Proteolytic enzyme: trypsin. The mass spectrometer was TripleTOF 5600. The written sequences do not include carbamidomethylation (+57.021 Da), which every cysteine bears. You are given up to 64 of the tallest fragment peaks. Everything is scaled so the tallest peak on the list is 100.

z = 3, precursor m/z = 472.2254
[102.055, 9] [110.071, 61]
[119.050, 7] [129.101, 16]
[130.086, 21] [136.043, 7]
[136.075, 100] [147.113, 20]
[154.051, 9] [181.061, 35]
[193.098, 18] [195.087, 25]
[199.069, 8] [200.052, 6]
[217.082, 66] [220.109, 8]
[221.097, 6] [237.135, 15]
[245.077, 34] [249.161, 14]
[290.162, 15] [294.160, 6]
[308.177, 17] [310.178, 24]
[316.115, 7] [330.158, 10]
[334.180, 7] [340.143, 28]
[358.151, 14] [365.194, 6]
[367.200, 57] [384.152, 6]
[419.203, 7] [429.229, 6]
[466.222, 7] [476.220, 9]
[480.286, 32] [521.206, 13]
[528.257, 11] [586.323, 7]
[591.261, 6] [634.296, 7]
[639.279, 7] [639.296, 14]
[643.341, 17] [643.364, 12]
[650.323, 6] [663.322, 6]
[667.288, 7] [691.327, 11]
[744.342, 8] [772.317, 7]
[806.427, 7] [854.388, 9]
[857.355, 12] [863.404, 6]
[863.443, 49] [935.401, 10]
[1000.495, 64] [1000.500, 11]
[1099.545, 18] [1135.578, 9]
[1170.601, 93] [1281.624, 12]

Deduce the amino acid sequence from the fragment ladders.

The precursor at m/z 472.2254 with charge 3+ has a neutral mass of 1413.654 Da.

The y ions, taken from the C-terminus, build up from water plus a proton (19.018):
y1 147.113: +128.095 = K
y2 310.178: +163.065 = Y
y3 367.200: +57.022 = G
y4 480.286: +113.086 = L/I
y5 643.341: +163.055 = Y
y7 863.443: +220.102 = perhaps G + Y (order unknown)
y8 1000.495: +137.052 = H
y9 1099.545: +99.050 = V
y10 1170.601: +71.056 = A
Taking the last y ion from MH+ leaves 244.06 = perhaps D + E (order unknown)

Series: b; read from: N-terminus; start: a proton (1.007):
b2 245.077: +244.070 = perhaps D + E, or M(+15.99) + P (order unknown)
b3 316.115: +71.038 = A
b 772.317: +456.202 = an unassigned stretch

These steps get as far as [gap 244.070]AVH[gap 220.102]YLGYK, leaving the gaps open. Each L may be isoleucine.

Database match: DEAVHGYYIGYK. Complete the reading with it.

DE weighs 244.070, for the gap of 244.070.
GY weighs 220.085, for the gap of 220.102.
Total: 1413.656 Da calculated, 1413.654 Da from the precursor.

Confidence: almost certain, 99%
Explained peaks: 147.11 y1 | 310.18 y2 | 367.20 y3 | 480.29 y4 | 643.34 y5 | 806.43 y6 | 863.44 y7 | 1000.50 y8 | 1099.55 y9 | 1170.60 y10 | 650.32 y11^2 | 245.08 b2 | 316.12 b3 | 772.32 b7 | 935.40 b8 | 130.09 y1-17 | 1281.62 y11-18 | 591.26 b6-18 | 217.08 a2 | 466.22 parent-18^3 | 195.09 internal-HG | 237.14 internal-VH | 294.16 internal-VHG | 334.18 internal-YIG | 358.15 internal-HGY | 365.19 internal-AVHG | 102.06 imm. E | 110.07 imm. H | 136.08 imm. Y